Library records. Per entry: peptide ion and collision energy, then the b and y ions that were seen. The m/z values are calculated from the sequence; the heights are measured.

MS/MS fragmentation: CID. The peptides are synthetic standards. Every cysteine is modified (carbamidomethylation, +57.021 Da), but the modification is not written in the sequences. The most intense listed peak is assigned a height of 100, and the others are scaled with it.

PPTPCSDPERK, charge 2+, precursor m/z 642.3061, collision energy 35
1. '296.160','4' = b3
2. '303.214','3' = y2
3. '494.729','9' = y8++
4. '529.309','91' = y4
5. '545.253','6' = y9++
6. '569.253','12' = b10++
7. '593.780','10' = y10++
8. '731.368','2' = y6
9. '755.303','100' = b7
10. '891.399','1' = y7
11. '981.398','2' = b9
12. '988.452','12' = y8
13. '1089.499','2' = y9
14. '1186.552','1' = y10

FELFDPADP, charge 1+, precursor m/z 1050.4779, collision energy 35
1. '390.202','1' = b3
2. '399.187','11' = y4
3. '514.214','3' = y5
4. '652.298','16' = b5
5. '661.283','1' = y6
6. '774.367','2' = y7
7. '820.388','12' = b7
8. '903.409','2' = y8
9. '935.415','100' = b8

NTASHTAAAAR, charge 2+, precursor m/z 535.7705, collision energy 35
1. '175.119','8' = y1
2. '216.098','43' = b2
3. '230.137','2' = y5++
4. '246.156','6' = y2
5. '256.117','1' = b5++
6. '280.661','2' = y6++
7. '287.135','15' = b3
8. '317.193','11' = y3
9. '342.159','1' = b7++
10. '349.191','24' = y7++
11. '374.167','15' = b4
12. '377.678','8' = b8++
13. '388.230','22' = y4
14. '392.707','24' = y8++
15. '413.196','5' = b9++
16. '428.225','87' = y9++
17. '448.715','5' = b10++
18. '459.267','45' = y5
19. '478.749','44' = y10++
20. '511.226','21' = b5
21. '560.315','78' = y6
22. '612.274','20' = b6
23. '683.311','9' = b7
24. '697.374','74' = y7
25. '754.348','11' = b8
26. '784.406','100' = y8
27. '825.385','13' = b9
28. '855.443','59' = y9
29. '896.422','10' = b10
30. '956.491','5' = y10

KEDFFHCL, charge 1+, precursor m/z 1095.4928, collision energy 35
1. '429.191','17' = y3
2. '520.240','2' = b4
3. '576.260','7' = y4
4. '667.309','10' = b5
5. '723.328','22' = y5
6. '804.367','89' = b6
7. '838.355','23' = y6
8. '964.398','100' = b7
9. '967.398','18' = y7

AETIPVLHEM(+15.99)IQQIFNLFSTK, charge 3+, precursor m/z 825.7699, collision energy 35
1. '302.135','2' = b3
2. '335.193','2' = y3
3. '415.219','2' = b4
4. '482.261','3' = y4
5. '613.332','1' = y10++
6. '689.855','2' = b12++
7. '709.388','3' = y6
8. '753.885','6' = b13++
9. '807.913','2' = y13++
10. '810.427','7' = b14++
11. '856.456','13' = y7
12. '876.443','2' = y14++
13. '932.985','2' = y15++
14. '940.982','1' = b16++
15. '969.540','4' = y8
16. '997.524','5' = b17++
17. '1031.046','100' = y17++
18. '1071.059','7' = b18++
19. '1087.588','7' = y18++
20. '1097.599','4' = y9
21. '1114.575','1' = b19++
22. '1138.111','23' = y19++
23. '1250.645','1' = b11

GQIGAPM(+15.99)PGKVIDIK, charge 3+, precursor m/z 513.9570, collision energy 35
1. '186.087','25' = b2
2. '260.197','10' = y2
3. '299.171','18' = b3
4. '356.193','2' = b4
5. '427.230','5' = b5
6. '435.276','1' = y8++
7. '557.320','19' = y10++
8. '592.839','8' = y11++
9. '621.350','100' = y12++
10. '640.837','14' = b13++
11. '677.892','75' = y13++

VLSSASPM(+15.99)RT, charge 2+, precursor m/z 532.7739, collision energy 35
1. '213.160','29' = b2
2. '276.167','3' = y2
3. '300.192','11' = b3
4. '304.147','1' = y5++
5. '339.666','2' = y6++
6. '383.182','2' = y7++
7. '387.224','10' = b4
8. '423.202','3' = y3
9. '426.698','23' = y8++
10. '458.261','26' = b5
11. '473.245','33' = b9++
12. '483.240','14' = y9++
13. '520.255','48' = y4
14. '545.293','4' = b6
15. '607.287','66' = y5
16. '678.324','57' = y6
17. '765.356','28' = y7
18. '789.381','2' = b8
19. '852.388','100' = y8
20. '965.472','2' = y9

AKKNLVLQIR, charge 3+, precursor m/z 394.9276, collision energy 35
1. '175.119','5' = y1
2. '200.139','4' = b2
3. '208.634','2' = y3++
4. '265.176','10' = y4++
5. '278.184','3' = b5++
6. '288.203','12' = y2
7. '314.711','8' = y5++
8. '328.234','47' = b3
9. '371.253','6' = y6++
10. '384.261','12' = b7++
11. '416.262','32' = y3
12. '428.274','1' = y7++
13. '442.277','4' = b4
14. '448.290','4' = b8++
15. '492.322','13' = y8++
16. '504.832','2' = b9++
17. '529.346','100' = y4
18. '555.361','6' = b5
19. '556.369','8' = y9++
20. '628.414','6' = y5
21. '654.430','6' = b6

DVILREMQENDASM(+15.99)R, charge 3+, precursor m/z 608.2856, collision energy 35
1. '175.119','2' = y1
2. '215.103','15' = b2
3. '322.154','3' = y2
4. '328.187','8' = b3
5. '355.150','4' = y6++
6. '409.186','13' = y3
7. '419.672','2' = y7++
8. '429.231','2' = b7++
9. '441.271','5' = b4
10. '480.223','19' = y4
11. '483.701','6' = y8++
12. '493.260','17' = b8++
13. '549.221','9' = y9++
14. '557.782','15' = b9++
15. '595.250','18' = y5
16. '597.372','23' = b5
17. '613.742','1' = y10++
18. '614.803','2' = b10++
19. '672.317','22' = b11++
20. '691.793','20' = y11++
21. '707.835','11' = b12++
22. '709.293','11' = y6
23. '726.414','10' = b6
24. '748.335','38' = y12++
25. '751.351','4' = b13++
26. '804.877','100' = y13++
27. '824.869','5' = b14++
28. '838.336','10' = y7
29. '854.411','1' = y14++
30. '857.455','11' = b7
31. '966.395','3' = y8
32. '985.514','6' = b8
33. '1114.556','1' = b9

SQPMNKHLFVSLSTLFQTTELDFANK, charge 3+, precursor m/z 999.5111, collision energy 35
1. '332.193','9' = y3
2. '343.668','3' = b6++
3. '418.711','3' = y7++
4. '444.191','3' = b4
5. '468.740','3' = b8++
6. '469.235','4' = y8++
7. '479.261','21' = y4
8. '519.759','5' = y9++
9. '542.274','8' = b9++
10. '558.234','5' = b5
11. '583.788','6' = y10++
12. '591.808','8' = b10++
13. '594.288','29' = y5
14. '635.324','17' = b11++
15. '657.322','6' = y11++
16. '686.329','12' = b6
17. '691.866','14' = b12++
18. '707.372','36' = y6
19. '713.864','6' = y12++
20. '735.382','38' = b13++
21. '764.388','8' = y13++
22. '785.906','18' = b14++
23. '807.904','18' = y14++
24. '823.388','4' = b7
25. '836.415','26' = y7
26. '842.448','100' = b15++
27. '864.446','17' = y15++
28. '907.962','13' = y16++
29. '915.982','74' = b16++
30. '936.472','27' = b8
31. '937.463','71' = y8
32. '957.496','29' = y17++
33. '980.011','44' = b17++
34. '1030.535','33' = b18++
35. '1038.510','71' = y9
36. '1081.059','13' = b19++
37. '1083.540','13' = b9
38. '1087.573','9' = y19++
39. '1145.580','45' = b20++
40. '1156.102','22' = y20++
41. '1166.569','41' = y10
42. '1182.609','18' = b10
43. '1202.122','33' = b21++
44. '1220.150','8' = y21++
45. '1259.636','41' = b22++
46. '1269.641','10' = b11
47. '1277.171','10' = y22++
48. '1313.637','99' = y11
49. '1333.170','55' = b23++
50. '1342.691','10' = y23++
51. '1368.689','47' = b24++
52. '1382.725','15' = b12
53. '1391.218','18' = y24++
54. '1425.710','15' = b25++
55. '1426.721','47' = y12
56. '1469.757','14' = b13
57. '1527.769','10' = y13
58. '1614.801','13' = y14
59. '1683.889','6' = b15
60. '1814.917','4' = y16
61. '1830.957','1' = b16